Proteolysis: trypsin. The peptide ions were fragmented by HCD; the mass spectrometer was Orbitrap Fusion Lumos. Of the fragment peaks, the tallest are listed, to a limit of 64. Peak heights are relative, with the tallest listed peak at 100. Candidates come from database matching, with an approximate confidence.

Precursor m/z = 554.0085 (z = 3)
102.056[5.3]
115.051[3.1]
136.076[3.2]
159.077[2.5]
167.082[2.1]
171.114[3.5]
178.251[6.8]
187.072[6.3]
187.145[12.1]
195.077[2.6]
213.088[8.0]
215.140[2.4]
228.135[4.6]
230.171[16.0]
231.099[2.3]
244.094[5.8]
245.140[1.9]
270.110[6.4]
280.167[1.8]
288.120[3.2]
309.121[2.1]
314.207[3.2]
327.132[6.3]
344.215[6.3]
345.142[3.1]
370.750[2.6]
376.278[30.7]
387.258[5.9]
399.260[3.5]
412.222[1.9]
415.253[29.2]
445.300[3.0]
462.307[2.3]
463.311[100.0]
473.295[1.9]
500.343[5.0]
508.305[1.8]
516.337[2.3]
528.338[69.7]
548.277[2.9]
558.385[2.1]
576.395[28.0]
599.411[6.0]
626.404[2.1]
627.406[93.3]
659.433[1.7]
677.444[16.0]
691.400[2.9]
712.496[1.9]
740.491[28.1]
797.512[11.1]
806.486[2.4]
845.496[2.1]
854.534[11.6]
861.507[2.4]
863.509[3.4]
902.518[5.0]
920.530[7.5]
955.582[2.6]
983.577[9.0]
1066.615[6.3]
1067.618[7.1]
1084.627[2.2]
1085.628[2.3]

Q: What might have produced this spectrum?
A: [+229.1629]-NALVIGGETLSK[+229.1629]
Assignment confidence: 0.99

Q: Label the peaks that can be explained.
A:
y2 463.31
b4 627.41
b3 528.34
y1 376.28
b2 415.25
b5 740.49
y3 576.40
y4 677.44
tag ion 230.17
internal TL-CO 187.15
b7 854.53
b6 797.51
b8 983.58
internal ET-H2O 213.09
y7 920.53
b9-H2O 13C 1067.62
internal GET-H2O 270.11
b1 344.22
internal GE 187.07
b9-H2O 1066.62
a4 599.41
a2 387.26
internal GGE 244.09
Imm-E 102.06
a3 500.34
y7-H2O 902.52
internal IGG 228.14
internal IG 171.11
y6 863.51
internal GET 288.12
internal GGET 345.14
internal GG 115.05
y2-H2O 445.30
a8 955.58
internal GE-CO 159.08
y5 806.49
internal TL 215.14
b9 13C 1085.63
internal ET 231.10
b9 1084.63
y6-H2O 845.50
y3-H2O 558.39
a5 712.50
y8-H2O 2+ 508.31
y4-H2O 659.43